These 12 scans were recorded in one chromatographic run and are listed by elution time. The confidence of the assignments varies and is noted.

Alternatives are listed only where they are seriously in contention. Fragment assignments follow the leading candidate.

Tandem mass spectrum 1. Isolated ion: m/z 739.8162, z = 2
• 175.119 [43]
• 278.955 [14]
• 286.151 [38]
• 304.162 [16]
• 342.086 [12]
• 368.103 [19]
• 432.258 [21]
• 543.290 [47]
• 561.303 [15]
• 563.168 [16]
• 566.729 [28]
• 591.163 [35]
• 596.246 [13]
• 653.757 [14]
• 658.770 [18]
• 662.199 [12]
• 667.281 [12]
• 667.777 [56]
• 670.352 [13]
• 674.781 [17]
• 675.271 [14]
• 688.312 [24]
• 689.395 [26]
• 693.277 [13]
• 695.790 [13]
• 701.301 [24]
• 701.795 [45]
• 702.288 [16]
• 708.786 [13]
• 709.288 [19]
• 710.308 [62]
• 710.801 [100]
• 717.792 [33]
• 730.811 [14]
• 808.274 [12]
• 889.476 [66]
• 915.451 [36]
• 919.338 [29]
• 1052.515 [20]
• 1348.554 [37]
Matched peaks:
* 175.119 = y1 +R
* 304.162 = y2 +E
* 432.258 = y3 +K
* 561.303 = y4 +E
* 689.395 = y5 +K
* 889.476 = y7 +AE
* 286.151 = y2-18
* 543.290 = y4-18
* 695.790 = y11-17^2
* 730.811 = p-18^2
What it could be:
1) AQAEHAEKEKER, carrying an iron(III) ion in place of three protons (+52.911 Da) at an undetermined site | highly likely, 90%
Precursor neutral mass: 1477.618 Da

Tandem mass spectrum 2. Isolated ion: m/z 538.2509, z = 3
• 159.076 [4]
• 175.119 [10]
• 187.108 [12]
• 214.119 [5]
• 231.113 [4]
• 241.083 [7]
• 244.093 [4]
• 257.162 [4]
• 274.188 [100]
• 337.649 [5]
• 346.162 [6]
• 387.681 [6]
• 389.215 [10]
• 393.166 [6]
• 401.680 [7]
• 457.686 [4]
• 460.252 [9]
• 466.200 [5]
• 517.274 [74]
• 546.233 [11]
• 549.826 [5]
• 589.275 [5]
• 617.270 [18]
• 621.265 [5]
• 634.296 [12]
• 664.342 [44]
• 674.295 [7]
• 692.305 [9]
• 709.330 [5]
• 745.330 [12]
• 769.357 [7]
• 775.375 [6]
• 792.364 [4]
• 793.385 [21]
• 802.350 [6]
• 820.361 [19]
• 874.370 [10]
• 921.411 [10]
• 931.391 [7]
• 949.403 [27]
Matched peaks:
* 175.119 = y1 +R
* 274.188 = y2 +V
* 389.215 = y3 +D
* 460.252 = y4 +A
* 517.274 = y5 +G
* 664.342 = y6 +F
* 793.385 = y7 +E
* 621.265 = b4
* 692.305 = b5 +A
* 820.361 = b6 +Q
* 949.403 = b7 +E
* 257.162 = y2-17
* 775.375 = y7-18
* 674.295 = b5-18
* 337.649 = b5-18^2
* 802.350 = b6-18
* 401.680 = b6-18^2
* 931.391 = b7-18
* 466.200 = b7-18^2
* 792.364 = a6
* 921.411 = a7
* 244.093 = int. D(cam)A
What it could be:
1) EYRD(cam)AQEFGADVR | less likely, 30%
2) E(cam)YRDAQEFGADVR | less likely, 25%
3) (cam)-EYRDAQEFGADVR | less likely, 20%
Precursor neutral mass: 1611.731 Da

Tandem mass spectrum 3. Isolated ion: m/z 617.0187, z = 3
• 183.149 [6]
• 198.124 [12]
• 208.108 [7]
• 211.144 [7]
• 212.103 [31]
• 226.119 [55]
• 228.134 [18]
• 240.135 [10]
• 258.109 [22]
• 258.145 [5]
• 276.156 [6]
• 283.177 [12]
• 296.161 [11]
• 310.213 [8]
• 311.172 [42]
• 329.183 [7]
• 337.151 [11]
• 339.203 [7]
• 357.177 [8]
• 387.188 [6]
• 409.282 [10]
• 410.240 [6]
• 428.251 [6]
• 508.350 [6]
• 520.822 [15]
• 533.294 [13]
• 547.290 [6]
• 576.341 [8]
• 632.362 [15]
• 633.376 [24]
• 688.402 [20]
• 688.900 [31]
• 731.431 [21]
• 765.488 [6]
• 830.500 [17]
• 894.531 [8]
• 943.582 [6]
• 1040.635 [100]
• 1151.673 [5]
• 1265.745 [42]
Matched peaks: none
What it could be: not identified
Precursor neutral mass: 1848.034 Da

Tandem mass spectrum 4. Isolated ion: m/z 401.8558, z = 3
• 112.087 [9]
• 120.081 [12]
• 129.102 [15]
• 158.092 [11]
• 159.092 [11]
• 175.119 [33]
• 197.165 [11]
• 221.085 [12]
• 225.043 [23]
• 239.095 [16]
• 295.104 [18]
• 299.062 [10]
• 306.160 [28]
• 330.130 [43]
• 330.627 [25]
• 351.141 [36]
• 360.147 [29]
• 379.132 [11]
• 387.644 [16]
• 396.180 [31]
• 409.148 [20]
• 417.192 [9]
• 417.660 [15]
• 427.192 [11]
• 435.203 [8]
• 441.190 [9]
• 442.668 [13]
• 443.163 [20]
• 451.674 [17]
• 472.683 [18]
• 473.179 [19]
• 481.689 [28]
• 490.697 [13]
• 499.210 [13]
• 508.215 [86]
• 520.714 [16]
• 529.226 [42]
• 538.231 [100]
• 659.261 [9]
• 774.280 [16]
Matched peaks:
* 175.119 = y1 +R
* 306.160 = y2 +M
* 435.203 = y3 +E
* 417.660 = y6^2 +D(ca)VF
* 481.689 = y7^2 +Q
* 538.231 = y8^2 +L
* 158.092 = y1-17
* 417.192 = y3-18
* 409.148 = y6-17^2
* 472.683 = y7-18^2
* 473.179 = y7-17^2
* 529.226 = y8-18^2
* 441.190 = b7-17^2
* 396.180 = p-17^3
* 112.087 = immonium R-17
* 120.081 = immonium F
What it could be:
1) KLQDVFEMR plus a calcium ion in place of two protons (+37.947 Da), site not determined | highly likely, 90%
Precursor neutral mass: 1202.546 Da

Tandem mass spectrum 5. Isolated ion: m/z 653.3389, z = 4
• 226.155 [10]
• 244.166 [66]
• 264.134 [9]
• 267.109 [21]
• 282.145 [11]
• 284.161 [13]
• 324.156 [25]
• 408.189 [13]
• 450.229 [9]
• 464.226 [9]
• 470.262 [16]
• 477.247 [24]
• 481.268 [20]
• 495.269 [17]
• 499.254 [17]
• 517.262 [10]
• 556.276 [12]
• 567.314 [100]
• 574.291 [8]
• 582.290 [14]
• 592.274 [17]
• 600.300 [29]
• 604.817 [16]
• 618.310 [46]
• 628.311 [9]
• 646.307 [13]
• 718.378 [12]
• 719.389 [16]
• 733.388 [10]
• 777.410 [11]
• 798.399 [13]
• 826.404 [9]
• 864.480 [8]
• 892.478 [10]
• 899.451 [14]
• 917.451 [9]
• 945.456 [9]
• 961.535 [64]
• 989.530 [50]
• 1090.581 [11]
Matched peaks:
* 244.166 = y2 +PK
* 470.262 = y4 +PE
* 567.314 = y5 +P
* 284.161 = y5^2
* 892.478 = y8 +PS(fo)L
* 989.530 = y9 +P
* 495.269 = y9^2
* 733.388 = y13^2
* 517.262 = b5
* 618.310 = b6 +T
* 917.451 = b9 +PTT
* 226.155 = y2-18
* 777.410 = y7-18
* 499.254 = b5-18
* 600.300 = b6-18
* 798.399 = b8-18
* 899.451 = b9-18
* 450.229 = b9-18^2
* 267.109 = int. HE
* 324.156 = int. EPP
* 477.247 = int. PIHE
What it could be:
1) KADTTTPTTIDPIHEPPS(fo)LPPEPK | less likely, 30%
Precursor neutral mass: 2609.326 Da

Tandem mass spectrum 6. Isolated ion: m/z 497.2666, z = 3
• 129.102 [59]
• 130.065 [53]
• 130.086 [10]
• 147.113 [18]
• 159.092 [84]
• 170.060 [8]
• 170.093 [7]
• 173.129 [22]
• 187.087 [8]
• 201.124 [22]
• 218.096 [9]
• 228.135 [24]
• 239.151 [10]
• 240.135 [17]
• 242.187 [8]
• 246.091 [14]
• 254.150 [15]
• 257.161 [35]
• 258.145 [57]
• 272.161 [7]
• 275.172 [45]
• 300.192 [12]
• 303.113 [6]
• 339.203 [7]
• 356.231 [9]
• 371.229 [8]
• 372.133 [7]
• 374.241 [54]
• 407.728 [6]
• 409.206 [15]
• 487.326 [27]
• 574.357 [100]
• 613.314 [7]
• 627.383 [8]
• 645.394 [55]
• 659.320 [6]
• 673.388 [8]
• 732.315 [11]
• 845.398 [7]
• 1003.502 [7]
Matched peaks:
* 147.113 = y1 +K
* 275.172 = y2 +Q
* 374.241 = y3 +V
* 487.326 = y4 +L
* 574.357 = y5 +S
* 645.394 = y6 +A
* 242.187 = b2 +IK
* 356.231 = b3 +N
* 659.320 = b6 +MGS(fo)
* 845.398 = b7 +W
* 129.102 = y1-18
* 130.086 = y1-17
* 257.161 = y2-18
* 258.145 = y2-17
* 627.383 = y6-18
* 407.728 = y7-17^2
* 339.203 = b3-17
* 173.129 = int. SL-28
* 201.124 = int. SL
* 218.096 = int. NM-28
* 228.135 = int. VQ
* 246.091 = int. NM
* 254.150 = int. ASL-18
* 272.161 = int. ASL
* 300.192 = int. SLV
* 303.113 = int. NMG
* 371.229 = int. ASLV
* 159.092 = immonium W
What it could be:
1) IKNMGS(fo)WASLVQK | highly likely, 85%
Matched intensity: 82%
Precursor neutral mass: 1488.778 Da

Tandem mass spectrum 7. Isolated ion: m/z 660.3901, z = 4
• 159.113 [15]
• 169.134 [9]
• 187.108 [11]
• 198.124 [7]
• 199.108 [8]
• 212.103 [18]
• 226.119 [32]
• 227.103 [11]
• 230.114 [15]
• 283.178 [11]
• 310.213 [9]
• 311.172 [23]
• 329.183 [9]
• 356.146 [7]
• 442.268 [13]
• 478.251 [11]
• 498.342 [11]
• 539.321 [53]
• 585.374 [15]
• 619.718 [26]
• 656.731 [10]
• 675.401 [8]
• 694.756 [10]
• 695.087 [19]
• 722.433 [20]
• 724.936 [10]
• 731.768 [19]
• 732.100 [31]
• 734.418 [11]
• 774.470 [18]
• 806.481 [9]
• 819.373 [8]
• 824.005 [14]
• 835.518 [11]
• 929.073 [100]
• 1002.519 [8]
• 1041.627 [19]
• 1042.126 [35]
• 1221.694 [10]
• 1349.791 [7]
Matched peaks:
* 498.342 = y4
* 585.374 = y5 +S
* 722.433 = y6 +H
* 835.518 = y7 +I
* 1221.694 = y10 +EEK
* 1349.791 = y11 +K
* 675.401 = y11^2
* 724.936 = y12^2 +V
* 774.470 = y13^2 +V
* 824.005 = y14^2 +V
* 929.073 = y16^2 +PL
* 619.718 = y16^3
* 1041.627 = y18^2 +PQ
* 694.756 = y18^3
* 230.114 = b3 +AAS
* 329.183 = b4 +V
* 212.103 = b3-18
* 311.172 = b4-18
* 159.113 = int. SV-28
* 187.108 = int. SV
* 198.124 = int. PQ-28
* 199.108 = int. Q(deam)P-28
* 226.119 = int. PQ
* 227.103 = int. Q(deam)P
* 310.213 = int. PLV
* 695.087 = y18^3 iso1
* 1042.126 = y18^2 iso1
What it could be:
1) AASVVQ(deam)PQPLVVVKEEKIHSPIIR | about even, 45%
2) AASVVQPQ(deam)PLVVVKEEKIHSPIIR | less likely, 25%
3) AASVVQPQPLVVVKEEKIHSPIIR with an M+1 precursor | less likely, 25%
Precursor neutral mass: 2637.531 Da

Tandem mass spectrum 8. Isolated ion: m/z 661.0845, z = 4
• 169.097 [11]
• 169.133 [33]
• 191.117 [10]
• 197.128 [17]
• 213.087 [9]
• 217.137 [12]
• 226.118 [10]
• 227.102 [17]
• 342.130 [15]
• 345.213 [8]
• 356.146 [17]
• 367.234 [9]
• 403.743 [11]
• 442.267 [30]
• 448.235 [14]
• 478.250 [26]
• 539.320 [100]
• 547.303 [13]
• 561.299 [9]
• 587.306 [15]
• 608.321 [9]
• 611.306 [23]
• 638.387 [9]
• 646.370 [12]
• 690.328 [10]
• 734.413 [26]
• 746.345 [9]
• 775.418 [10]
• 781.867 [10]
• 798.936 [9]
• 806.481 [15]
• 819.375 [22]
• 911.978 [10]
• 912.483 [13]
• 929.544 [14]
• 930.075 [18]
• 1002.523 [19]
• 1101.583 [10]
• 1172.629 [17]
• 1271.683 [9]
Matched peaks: none
What it could be: not identified
Precursor neutral mass: 2640.309 Da

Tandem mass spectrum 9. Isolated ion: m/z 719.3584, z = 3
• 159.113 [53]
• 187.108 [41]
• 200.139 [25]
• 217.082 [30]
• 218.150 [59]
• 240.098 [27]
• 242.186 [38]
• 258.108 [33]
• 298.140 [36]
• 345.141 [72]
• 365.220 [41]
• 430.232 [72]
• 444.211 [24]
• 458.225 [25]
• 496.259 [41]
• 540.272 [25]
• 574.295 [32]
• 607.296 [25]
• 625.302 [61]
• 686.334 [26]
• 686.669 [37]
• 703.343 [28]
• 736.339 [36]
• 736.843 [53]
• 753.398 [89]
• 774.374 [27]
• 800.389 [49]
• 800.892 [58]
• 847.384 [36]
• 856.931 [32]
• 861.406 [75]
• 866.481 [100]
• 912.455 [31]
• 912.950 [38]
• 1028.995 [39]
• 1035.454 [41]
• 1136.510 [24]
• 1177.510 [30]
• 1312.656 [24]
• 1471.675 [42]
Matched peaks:
* 218.150 = y2 +AK
* 365.220 = y3 +F
* 496.259 = y4 +M
* 625.302 = y5 +E
* 753.398 = y6 +K
* 866.481 = y7 +L
* 1471.675 = y12
* 736.339 = y12^2
* 800.389 = y13^2 +K
* 856.931 = y14^2 +L
* 1028.995 = y17^2 +SEQ
* 686.334 = y17^3
* 187.108 = b2 +VS
* 444.211 = b4 +EQ
* 200.139 = y2-18
* 607.296 = y5-18
* 912.455 = y15-17^2
* 298.140 = b3-18
* 540.272 = b5-17
* 159.113 = a2
* 217.082 = int. SE
* 240.098 = int. EQ-18
* 242.186 = int. LK
* 258.108 = int. EQ
* 345.141 = int. SEQ
* 458.225 = int. SEQL
* 686.669 = y17^3 iso1
* 736.843 = y12^2 iso1
* 800.892 = y13^2 iso1
* 912.950 = y15-17^2 iso1
What it could be:
1) VSEQLKC(cam)C(cam)S(fo)GILKEMFAK | highly likely, 85%
Matched intensity: 77%
Precursor neutral mass: 2155.053 Da

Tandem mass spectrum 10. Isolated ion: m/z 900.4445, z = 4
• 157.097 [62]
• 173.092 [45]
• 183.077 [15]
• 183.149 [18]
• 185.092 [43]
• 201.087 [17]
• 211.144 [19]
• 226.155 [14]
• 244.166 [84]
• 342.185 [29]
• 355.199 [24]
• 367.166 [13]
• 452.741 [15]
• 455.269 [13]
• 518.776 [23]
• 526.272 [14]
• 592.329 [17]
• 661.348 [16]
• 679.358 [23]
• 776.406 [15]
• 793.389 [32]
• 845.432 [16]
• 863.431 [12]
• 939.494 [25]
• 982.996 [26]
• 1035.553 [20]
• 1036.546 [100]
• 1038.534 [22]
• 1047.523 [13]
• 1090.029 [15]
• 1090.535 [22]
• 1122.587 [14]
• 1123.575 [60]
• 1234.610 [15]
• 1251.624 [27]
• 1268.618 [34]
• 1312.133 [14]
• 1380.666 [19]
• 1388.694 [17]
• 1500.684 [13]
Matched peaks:
* 244.166 = y2 +PK
* 939.494 = y8
* 1036.546 = y9 +P
* 518.776 = y9^2
* 1123.575 = y10 +S
* 1251.624 = y11 +Q
* 1388.694 = y12 +H
* 845.432 = y15^2 +SLT
* 982.996 = y17^2 +FQ
* 1090.535 = y19^2 +SQ
* 1268.618 = y22^2 +PQM
* 1312.133 = y23^2 +S
* 1380.666 = y24^2 +H
* 201.087 = b2 +EA
* 226.155 = y2-18
* 355.199 = y3-17
* 1234.610 = y11-17
* 183.077 = b2-18
* 367.166 = b4-18
* 173.092 = a2
* 157.097 = int. PS-28
* 183.149 = int. PL-28
* 185.092 = int. PS
* 211.144 = int. PL
* 342.185 = int. PLM
* 455.269 = int. PLMI
* 526.272 = int. PSPLM
* 592.329 = int. PLMIH
* 679.358 = int. PLMIHS
What it could be:
1) EAPSPLMIHSPQMSQFQSLTHQSPPQQN(deam)VQPK | about even, 40%
2) EAPSPLMIHSPQMSQFQSLTHQSPPQQNVQ(deam)PK | less likely, 15%
3) EAPSPLMIHSPQMSQFQSLTHQSPPQQ(deam)NVQPK | less likely, 15%
4) EAPSPLMIHSPQMSQFQSLTHQSPPQ(deam)QNVQPK | less likely, 15%
Precursor neutral mass: 3597.749 Da

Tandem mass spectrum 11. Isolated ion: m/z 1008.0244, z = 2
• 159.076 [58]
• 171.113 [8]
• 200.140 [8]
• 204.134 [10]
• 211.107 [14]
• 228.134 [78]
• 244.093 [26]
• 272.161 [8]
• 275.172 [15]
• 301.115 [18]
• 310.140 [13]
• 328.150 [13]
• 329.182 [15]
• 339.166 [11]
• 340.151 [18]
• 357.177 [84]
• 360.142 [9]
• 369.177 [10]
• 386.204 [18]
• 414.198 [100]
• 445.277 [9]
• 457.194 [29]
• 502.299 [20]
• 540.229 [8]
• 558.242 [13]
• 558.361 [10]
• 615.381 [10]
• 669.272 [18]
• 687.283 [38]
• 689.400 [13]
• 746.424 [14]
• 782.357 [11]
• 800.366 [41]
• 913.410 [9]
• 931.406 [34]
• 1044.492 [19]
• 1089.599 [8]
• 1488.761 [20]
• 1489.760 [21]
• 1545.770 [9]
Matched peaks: none
What it could be: not identified
Precursor neutral mass: 2014.034 Da

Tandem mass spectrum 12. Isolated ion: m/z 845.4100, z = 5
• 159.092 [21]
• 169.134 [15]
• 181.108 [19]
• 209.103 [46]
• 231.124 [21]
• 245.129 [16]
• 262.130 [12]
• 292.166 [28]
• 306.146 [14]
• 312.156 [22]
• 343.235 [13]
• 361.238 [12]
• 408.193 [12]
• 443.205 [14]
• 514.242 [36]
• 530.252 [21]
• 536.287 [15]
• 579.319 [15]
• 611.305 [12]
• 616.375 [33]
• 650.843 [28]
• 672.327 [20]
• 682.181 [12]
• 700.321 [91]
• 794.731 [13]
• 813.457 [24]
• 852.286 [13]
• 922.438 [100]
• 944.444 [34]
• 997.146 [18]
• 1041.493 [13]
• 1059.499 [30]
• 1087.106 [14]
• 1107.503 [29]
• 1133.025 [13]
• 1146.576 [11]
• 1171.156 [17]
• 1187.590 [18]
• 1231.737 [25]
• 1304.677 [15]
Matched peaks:
* 579.319 = y5
* 922.438 = y8 +PMD
* 1059.499 = y9 +H
* 530.252 = y9^2
* 1187.590 = y10 +K
* 650.843 = y11^2 +I
* 1133.025 = y19^2
* 209.103 = b2 +HA
* 443.205 = b4 +AY
* 514.242 = b5 +A
* 700.321 = b6 +W
* 944.444 = b8 +PF
* 1107.503 = b9 +Y
* 343.235 = y3-18
* 1041.493 = y9-18
* 262.130 = b3-18
* 181.108 = a2
* 672.327 = a6
* 245.129 = int. PF
* 292.166 = int. YK
* 306.146 = int. AAY
* 312.156 = int. PVD
* 408.193 = int. PFY
* 536.287 = int. PFYK
* 611.305 = int. PVDVEA
* 159.092 = immonium W
What it could be:
1) HAAYAWPFYKPVDVEALGLHDYC(triox)DIIKHPMDMSTIK | less likely, 35%
Precursor neutral mass: 4222.014 Da

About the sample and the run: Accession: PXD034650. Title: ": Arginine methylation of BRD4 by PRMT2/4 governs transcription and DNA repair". Source species: Homo sapiens. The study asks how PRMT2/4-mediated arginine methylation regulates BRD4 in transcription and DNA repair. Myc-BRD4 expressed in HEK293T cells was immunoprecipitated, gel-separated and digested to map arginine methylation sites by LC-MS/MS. The sample: strain: HEK293T; material: Myc-BRD4 immunoprecipitate gel band; genotype: overexpression of Myc-BRD4. The protein sample was treated with trypsin for digestion. MS2 spectra: HCD, acquired on Orbitrap Fusion Lumos.